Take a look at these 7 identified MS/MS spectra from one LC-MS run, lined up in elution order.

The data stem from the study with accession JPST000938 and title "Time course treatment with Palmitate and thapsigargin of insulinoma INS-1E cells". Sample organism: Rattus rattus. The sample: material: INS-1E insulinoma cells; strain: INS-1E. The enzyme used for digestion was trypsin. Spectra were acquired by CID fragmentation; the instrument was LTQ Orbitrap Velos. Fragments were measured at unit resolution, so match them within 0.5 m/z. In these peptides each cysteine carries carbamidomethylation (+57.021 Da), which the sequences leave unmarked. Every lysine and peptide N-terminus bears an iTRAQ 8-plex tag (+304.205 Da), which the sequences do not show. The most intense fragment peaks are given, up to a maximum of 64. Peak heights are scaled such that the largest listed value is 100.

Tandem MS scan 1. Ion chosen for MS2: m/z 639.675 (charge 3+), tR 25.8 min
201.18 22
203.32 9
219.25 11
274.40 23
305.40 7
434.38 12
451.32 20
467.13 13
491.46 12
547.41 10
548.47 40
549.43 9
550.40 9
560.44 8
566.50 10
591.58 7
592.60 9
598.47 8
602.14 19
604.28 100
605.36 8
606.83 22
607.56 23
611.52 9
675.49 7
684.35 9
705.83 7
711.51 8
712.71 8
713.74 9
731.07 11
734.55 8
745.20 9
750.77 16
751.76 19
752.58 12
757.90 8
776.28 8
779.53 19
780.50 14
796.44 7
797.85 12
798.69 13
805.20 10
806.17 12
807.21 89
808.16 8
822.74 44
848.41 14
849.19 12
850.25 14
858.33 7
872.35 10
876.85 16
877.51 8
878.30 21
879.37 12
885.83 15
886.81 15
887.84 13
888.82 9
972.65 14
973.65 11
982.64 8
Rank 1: GENENSKFEVR
Certainty: 0.90
Runners-up: none
PTMs: only the fixed ones | From protein: Secretogranin-1 (Chgb, O35314) | Residues: 74-84
Fragment assignments:
550.40 → y4
592.60 → y7²⁺
675.49 → b7-H2O²⁺
684.35 → b7²⁺
713.74 → y9²⁺
734.55 → b4
757.90 → b8²⁺
822.74 → b9²⁺
848.41 → b5
872.35 → b10²⁺
982.64 → y5

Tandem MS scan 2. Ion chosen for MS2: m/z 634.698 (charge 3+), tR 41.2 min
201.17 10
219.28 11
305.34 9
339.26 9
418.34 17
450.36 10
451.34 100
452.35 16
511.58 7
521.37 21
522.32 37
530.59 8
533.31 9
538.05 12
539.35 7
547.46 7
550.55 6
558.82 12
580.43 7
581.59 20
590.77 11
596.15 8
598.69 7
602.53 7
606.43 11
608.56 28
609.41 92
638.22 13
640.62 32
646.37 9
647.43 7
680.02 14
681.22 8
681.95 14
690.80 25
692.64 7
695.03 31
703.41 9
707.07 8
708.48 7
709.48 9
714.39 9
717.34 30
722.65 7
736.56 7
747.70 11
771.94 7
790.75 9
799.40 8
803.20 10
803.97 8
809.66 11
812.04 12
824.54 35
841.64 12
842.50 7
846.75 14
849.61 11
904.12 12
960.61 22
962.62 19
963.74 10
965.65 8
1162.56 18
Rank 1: YQLDPTASISAK
Certainty: 0.99
Runners-up: none
PTMs: only the fixed ones
Fragment assignments:
305.34 → y3²⁺
451.34 → y1
452.35 → y1+i
522.32 → y2
547.46 → b7²⁺
590.77 → b8²⁺
596.15 → b2
609.41 → y3
681.95 → b10-H2O²⁺
690.80 → b10²⁺
709.48 → b3
722.65 → y4
809.66 → y5
824.54 → b4

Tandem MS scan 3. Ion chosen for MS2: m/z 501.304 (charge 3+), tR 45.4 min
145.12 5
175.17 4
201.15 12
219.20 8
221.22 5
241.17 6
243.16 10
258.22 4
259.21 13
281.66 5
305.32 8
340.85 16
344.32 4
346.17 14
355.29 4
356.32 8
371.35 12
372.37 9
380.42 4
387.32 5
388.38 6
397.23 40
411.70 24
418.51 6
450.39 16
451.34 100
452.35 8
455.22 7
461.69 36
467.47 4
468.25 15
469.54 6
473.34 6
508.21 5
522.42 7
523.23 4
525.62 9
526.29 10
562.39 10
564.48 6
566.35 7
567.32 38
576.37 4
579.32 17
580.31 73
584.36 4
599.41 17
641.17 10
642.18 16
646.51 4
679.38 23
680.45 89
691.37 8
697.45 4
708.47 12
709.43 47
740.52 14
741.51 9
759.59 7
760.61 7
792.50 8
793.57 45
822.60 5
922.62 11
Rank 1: YVLLEEK
Certainty: 0.99
Runners-up: none
PTMs: only the fixed ones | From protein: Alpha-2-macroglobulin receptor-associated protein (Lrpap1, Q99068) | Residues: 327-333
Fragment assignments:
340.85 → b3²⁺
355.29 → y3²⁺
388.38 → b4-H2O²⁺
397.23 → b4²⁺
411.70 → y4²⁺
451.34 → y1
452.35 → y1+i
461.69 → b5²⁺
468.25 → b1
526.29 → b6²⁺
562.39 → y2-H2O
567.32 → b2
580.31 → y2
680.45 → b3
691.37 → y3-H2O
709.43 → y3
793.57 → b4
822.60 → y4
922.62 → b5

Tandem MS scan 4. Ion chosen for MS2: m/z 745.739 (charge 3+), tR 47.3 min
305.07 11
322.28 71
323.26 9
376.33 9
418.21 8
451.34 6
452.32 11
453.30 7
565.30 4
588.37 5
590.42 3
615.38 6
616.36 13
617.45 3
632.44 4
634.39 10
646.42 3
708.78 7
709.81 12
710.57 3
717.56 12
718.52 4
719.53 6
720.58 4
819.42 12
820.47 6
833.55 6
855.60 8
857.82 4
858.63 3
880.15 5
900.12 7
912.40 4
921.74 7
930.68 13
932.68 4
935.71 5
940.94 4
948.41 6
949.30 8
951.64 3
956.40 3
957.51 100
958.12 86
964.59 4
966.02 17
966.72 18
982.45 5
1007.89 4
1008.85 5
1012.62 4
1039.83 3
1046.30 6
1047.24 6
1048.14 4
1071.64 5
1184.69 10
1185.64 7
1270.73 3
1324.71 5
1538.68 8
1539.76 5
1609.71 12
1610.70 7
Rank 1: ATLENVTNLRPVGEDFR
Certainty: 0.99
Runners-up: none
PTMs: only the fixed ones
Fragment assignments:
305.07 → y2-NH3
322.28 → y2
376.33 → b1
590.42 → b3
719.53 → b4
720.58 → b4+i
819.42 → y7
820.47 → y7+i
833.55 → b5
880.15 → y15²⁺
900.12 → b14²⁺
930.68 → y16²⁺
932.68 → b6
957.51 → b15²⁺
1071.64 → y9-NH3
1184.69 → y10-H2O
1185.64 → y10-H2O+i

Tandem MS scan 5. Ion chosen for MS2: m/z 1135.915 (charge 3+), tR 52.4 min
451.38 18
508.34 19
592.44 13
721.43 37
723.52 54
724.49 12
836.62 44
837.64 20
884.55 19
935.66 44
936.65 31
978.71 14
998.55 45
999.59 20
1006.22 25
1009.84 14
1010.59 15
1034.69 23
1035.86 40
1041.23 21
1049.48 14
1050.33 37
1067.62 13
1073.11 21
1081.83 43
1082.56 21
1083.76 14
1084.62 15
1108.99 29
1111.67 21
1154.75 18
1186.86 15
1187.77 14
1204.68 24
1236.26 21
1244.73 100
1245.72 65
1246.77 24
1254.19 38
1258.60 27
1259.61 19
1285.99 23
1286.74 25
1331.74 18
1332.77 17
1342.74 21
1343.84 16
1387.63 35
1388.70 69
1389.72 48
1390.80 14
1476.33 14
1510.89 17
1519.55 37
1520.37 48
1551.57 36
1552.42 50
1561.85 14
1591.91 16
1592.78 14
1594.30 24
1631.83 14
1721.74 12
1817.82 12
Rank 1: STVEYNIFEGM(+15.99)ECHGSPLVVISQGK
Certainty: 0.99
Runners-up: none
PTMs: oxidation on M11 | From protein: Dihydropyrimidinase-related protein 1 (Crmp1, Q62950) | Residues: 427-451
Fragment assignments:
451.38 → y1
508.34 → y2
592.44 → b3
721.43 → b4
723.52 → y4
724.49 → y4+i
836.62 → y5
837.64 → y5+i
884.55 → b5
935.66 → y6
936.65 → y6+i
998.55 → b6
999.59 → b6+i
1009.84 → b14²⁺ or y16²⁺
1034.69 → y7
1081.83 → b16²⁺
1111.67 → b7
1186.86 → b18²⁺
1204.68 → y19²⁺
1236.26 → b19²⁺
1244.73 → y9
1245.72 → y9+i
1258.60 → b8
1259.61 → b8+i
1285.99 → b20²⁺
1331.74 → y10
1332.77 → y10+i
1387.63 → b9
1388.70 → y11
1389.72 → y11+i
1591.91 → b11
1592.78 → b11+i

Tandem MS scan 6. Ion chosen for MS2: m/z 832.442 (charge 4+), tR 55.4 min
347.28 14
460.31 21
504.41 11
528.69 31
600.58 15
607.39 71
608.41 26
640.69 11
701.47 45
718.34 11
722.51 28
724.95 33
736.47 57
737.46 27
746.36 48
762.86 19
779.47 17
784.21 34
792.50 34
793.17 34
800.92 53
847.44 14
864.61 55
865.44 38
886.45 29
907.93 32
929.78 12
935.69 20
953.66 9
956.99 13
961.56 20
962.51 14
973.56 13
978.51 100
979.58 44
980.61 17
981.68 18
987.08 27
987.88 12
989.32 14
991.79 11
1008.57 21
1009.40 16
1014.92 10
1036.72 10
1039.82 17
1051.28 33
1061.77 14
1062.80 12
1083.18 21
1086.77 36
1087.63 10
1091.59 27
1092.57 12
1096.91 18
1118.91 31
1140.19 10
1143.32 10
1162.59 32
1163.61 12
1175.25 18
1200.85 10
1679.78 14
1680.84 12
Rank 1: AGALRLPSERLDFSM(+15.99)AEALNQEFLATR
Certainty: 0.99
Runners-up: none
PTMs: oxidation on M15
Fragment assignments:
347.28 → y3
460.31 → y4
504.41 → b3
600.58 → b9²⁺
607.39 → y5
608.41 → y5+i
718.34 → y6-H2O
722.51 → b17³⁺
736.47 → y6
737.46 → y6+i
746.36 → b18³⁺ or y13-H2O²⁺
784.21 → b19³⁺
792.50 → b12²⁺
847.44 → y7-NH3
864.61 → y7 or b21³⁺
886.45 → b6
929.78 → y16²⁺
961.56 → y8-NH3
962.51 → y8-NH3+i
978.51 → y8
979.58 → y8+i
1083.18 → b17²⁺
1091.59 → y9
1092.57 → y9+i
1118.91 → b18²⁺
1162.59 → y10
1163.61 → y10+i
1175.25 → b19²⁺

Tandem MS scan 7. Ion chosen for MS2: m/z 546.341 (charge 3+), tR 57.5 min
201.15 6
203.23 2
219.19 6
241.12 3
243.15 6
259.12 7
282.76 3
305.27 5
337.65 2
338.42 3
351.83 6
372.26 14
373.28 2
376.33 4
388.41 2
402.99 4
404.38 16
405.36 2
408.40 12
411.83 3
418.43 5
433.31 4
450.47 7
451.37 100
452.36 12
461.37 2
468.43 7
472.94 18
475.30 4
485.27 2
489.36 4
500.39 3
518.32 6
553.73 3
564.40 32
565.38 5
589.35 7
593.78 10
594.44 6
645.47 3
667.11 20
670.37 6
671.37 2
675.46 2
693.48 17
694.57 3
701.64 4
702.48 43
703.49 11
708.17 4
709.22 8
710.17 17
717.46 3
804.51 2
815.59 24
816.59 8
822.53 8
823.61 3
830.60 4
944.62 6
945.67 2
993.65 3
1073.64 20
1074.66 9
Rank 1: VQGILEELK
Certainty: 0.99
Runners-up: none
PTMs: only the fixed ones
Fragment assignments:
282.76 → y2²⁺
351.83 → b4²⁺
376.33 → a1
404.38 → b1
405.36 → b1+i
408.40 → b5²⁺
411.83 → y4²⁺
433.31 → y1-H2O
451.37 → y1
452.36 → y1+i
468.43 → y5²⁺
472.94 → b6²⁺
564.40 → y2
565.38 → y2+i
589.35 → b3
593.78 → b8²⁺
675.46 → y3-H2O
693.48 → y3
694.57 → y3+i
702.48 → b4
703.49 → b4+i
804.51 → y4-H2O
815.59 → b5
816.59 → b5+i
822.53 → y4
823.61 → y4+i
944.62 → b6
945.67 → b6+i
1073.64 → b7
1074.66 → b7+i